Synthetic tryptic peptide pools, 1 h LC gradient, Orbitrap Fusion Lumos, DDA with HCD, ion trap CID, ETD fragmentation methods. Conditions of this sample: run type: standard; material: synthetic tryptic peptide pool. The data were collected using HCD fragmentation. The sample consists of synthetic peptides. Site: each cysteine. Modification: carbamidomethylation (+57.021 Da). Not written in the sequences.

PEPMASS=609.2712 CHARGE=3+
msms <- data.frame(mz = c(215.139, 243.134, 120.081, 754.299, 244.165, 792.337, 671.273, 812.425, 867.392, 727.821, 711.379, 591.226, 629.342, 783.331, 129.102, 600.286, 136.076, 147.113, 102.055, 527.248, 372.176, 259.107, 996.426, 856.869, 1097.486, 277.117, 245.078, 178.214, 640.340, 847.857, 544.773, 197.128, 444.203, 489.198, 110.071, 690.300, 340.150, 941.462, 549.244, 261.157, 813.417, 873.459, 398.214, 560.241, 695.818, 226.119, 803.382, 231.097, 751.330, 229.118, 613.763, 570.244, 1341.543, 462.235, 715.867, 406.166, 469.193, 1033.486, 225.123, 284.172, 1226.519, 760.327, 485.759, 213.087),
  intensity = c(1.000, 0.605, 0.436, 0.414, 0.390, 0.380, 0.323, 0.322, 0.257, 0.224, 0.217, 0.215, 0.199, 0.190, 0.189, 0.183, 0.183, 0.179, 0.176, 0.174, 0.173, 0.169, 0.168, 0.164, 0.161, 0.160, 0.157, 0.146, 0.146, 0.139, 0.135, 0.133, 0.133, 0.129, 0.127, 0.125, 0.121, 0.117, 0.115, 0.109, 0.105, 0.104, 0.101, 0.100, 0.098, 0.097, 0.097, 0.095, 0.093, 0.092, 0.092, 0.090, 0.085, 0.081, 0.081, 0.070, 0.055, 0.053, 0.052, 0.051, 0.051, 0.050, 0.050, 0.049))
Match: LEELDETELYM[Oxidation]CHK - 99%
Precursor error: +0.4 ppm
Bond coverage: 12 of 13
Peptide ends: one end was not made by the enzyme
Stretches of unproven order: Y10-M11
Peak identities: 102.055: Imm-E | 110.071: Imm-H | 129.102: y1-H2O | 136.076: Imm-Y | 147.113: y1 | 213.087: int(ET-H2O) | 215.139: a2 | 225.123: b2-H2O | 229.118: int(LD) | 231.097: int(ET) | 243.134: b2 | 245.078: int(DE) | 284.172: y2 | 372.176: b3 | 444.203: y3 | 549.244: y8²⁺ | 600.286: b5 | 613.763: y9²⁺ | 671.273: y10²⁺ | 690.300: y5-CH4SO | 695.818: y11-CH4SO²⁺ | 727.821: y11²⁺ | 754.299: y5 | 783.331: y12-H2O²⁺ | 792.337: y12²⁺ | 803.382: y6-CH4SO | 847.857: y13-H2O²⁺ | 856.869: y13²⁺ | 867.392: y6 | 996.426: y7 | 1033.486: y8-CH4SO | 1097.486: y8 | 1226.519: y9 | 1341.543: y10